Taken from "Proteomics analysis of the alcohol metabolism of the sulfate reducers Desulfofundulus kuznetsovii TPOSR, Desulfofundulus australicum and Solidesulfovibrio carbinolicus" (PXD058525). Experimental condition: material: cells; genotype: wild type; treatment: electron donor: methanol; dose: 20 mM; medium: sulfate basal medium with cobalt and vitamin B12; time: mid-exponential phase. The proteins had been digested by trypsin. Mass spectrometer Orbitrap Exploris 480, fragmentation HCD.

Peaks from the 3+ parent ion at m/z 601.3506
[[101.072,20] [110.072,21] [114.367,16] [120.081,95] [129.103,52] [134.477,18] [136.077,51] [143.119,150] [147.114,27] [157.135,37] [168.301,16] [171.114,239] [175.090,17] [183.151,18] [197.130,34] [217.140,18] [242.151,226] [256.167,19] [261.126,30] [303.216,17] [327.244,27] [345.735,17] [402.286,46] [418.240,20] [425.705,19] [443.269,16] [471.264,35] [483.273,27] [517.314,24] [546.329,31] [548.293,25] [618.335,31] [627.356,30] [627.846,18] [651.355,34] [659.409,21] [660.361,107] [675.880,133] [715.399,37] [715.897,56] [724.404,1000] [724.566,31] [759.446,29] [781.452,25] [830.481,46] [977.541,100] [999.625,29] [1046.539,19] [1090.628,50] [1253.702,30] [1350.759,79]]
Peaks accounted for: 147.11 (y1+), 402.29 (y3+), 517.31 (y4+), 759.45 (y6+), 830.48 (y7+), 977.54 (y8+), 1090.63 (y9+), 1253.70 (y10+), 627.36 (y10++), 1350.76 (y11+), 675.88 (y11++), 724.40 (y12++), 171.11 (b2+), 242.15 (b3+), 129.10 (y1-H2O+), 618.34 (y10-H2O++), 715.40 (y12-H2O++), 715.90 (y12-NH3++), 143.12 (a2+), 256.17 (internal AAL), 261.13 (internal PY), 471.26 (internal LPPY), 120.08 (Imm-F), 136.08 (Imm-Y)
Potential peptides:
1. VAALPPYLFAEIDRVK [99%]
Modified residues: none
Calculated monoisotopic mass: 1801.0138 Da
Matched intensity: 79%
Observed mass: 1801.030 Da
Stretches of unproven order: V1-A2, E11-I12, R14-V15